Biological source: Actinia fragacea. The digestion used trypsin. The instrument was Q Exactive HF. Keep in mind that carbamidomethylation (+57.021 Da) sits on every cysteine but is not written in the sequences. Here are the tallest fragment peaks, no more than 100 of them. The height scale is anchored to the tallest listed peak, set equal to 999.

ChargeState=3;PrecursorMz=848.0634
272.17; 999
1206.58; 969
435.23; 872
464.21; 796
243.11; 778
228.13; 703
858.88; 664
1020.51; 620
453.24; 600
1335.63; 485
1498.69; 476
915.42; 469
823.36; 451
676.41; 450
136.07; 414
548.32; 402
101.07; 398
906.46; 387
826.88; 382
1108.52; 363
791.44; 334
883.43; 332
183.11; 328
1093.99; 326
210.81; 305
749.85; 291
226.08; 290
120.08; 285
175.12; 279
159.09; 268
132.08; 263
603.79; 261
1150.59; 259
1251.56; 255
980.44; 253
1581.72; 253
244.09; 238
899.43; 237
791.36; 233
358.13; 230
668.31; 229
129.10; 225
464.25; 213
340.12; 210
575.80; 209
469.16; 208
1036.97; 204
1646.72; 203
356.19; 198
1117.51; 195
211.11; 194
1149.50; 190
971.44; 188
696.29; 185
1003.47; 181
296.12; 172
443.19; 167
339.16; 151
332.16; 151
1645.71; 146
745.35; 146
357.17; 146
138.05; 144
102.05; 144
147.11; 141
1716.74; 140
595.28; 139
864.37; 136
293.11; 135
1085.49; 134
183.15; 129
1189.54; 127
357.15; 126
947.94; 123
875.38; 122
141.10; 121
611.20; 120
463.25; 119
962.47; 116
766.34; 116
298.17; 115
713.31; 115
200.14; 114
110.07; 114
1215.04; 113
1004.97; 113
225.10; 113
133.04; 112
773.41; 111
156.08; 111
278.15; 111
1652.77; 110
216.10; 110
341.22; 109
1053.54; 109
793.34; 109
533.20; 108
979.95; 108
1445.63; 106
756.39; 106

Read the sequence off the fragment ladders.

For the precursor at m/z 848.0634 in charge state 3+, the neutral mass is 2541.168 Da.

From a start of water plus a proton (19.018), the y ions read from the C-terminal end:
y1 175.12: +156.10 = R
y2 272.17: +97.05 = P
y3 435.23: +163.06 = Y
y4 548.32: +113.09 = L/I
y5 676.41: +128.09 = K
y6 791.44: +115.03 = D
y7 906.46: +115.02 = D
y8 1020.51: +114.05 = N
y9 1206.58: +186.07 = W
y10 1335.63: +129.05 = E
y11 1498.69: +163.06 = Y
y12 1645.71: +147.02 = M(+15.99)
y13 1716.74: +71.03 = A
Last y ion to MH+: 825.44 = residues not identified by this step

b series, N-terminal end first, starting from the mass of a proton (1.007):
b2 228.13: +227.12 = possibly A + R, or L/I + N, or Q + V
b3 356.19: +128.06 = Q
b 713.31: +357.12 = residues not identified by this step

Across the two ladders, b 713.31 to the complement of y 1716.74: 113.13 = L/I

The steps fix {227.12}Q{357.12}LAM(+15.99)YEWNDDKLYPR, where a mass stands for residues that they leave open. Leu and Ile weigh the same, so both are written L.

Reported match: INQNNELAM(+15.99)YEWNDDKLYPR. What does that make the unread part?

227.12 = IN (calculated 227.127)
357.12 = NNE (calculated 357.128)
The whole peptide comes to 2541.159 Da, against 2541.168 measured.

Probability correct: 99%
Fragment matches: 101.07 is imm(Q) | 102.05 is imm(E) | 136.07 is imm(Y) | 159.09 is imm(W) | 175.12 is y1 | 200.14 is a2 | 211.11 is b2-NH3 | 216.10 is internal-NE-CO | 226.08 is internal-NE-H2O | 228.13 is b2 | 243.11 is internal-NQ | 244.09 is internal-NE | 272.17 is y2 | 293.11 is internal-YE | 332.16 is internal-LAM(+15.99) | 339.16 is b3-NH3 | 340.12 is internal-NNE-H2O | 356.19 is b3 | 357.15 is internal-NQN | 357.17 is internal-NEL | 358.13 is internal-NNE | 435.23 is y3 | 548.32 is y4 | 595.28 is y9-NH3^2+ | 603.79 is y9^2+ | 668.31 is y10^2+ | 676.41 is y5 | 696.29 is b6-NH3 | 713.31 is b6 | 749.85 is y11^2+ | 791.36 is y12-CH4SO^2+ | 791.44 is y6 | 823.36 is y12^2+ | 826.88 is y13-CH4SO^2+ | 858.88 is y13^2+ | 883.43 is y14-CH4SO^2+ | 906.46 is y7 | 915.42 is y14^2+ | 947.94 is y15-CH4SO^2+ | 971.44 is y15-NH3^2+ | 979.95 is y15^2+ | 1003.47 is y8-NH3 | 1004.97 is y16-CH4SO^2+ | 1020.51 is y8 | 1036.97 is y16^2+ | 1093.99 is y17^2+ | 1149.50 is y18-NH3^2+ | 1206.58 is y9 | 1215.04 is y19^2+ | 1335.63 is y10 | 1498.69 is y11 | 1581.72 is y12-CH4SO | 1645.71 is y12 | 1646.72 is y12 isotope | 1652.77 is y13-CH4SO | 1716.74 is y13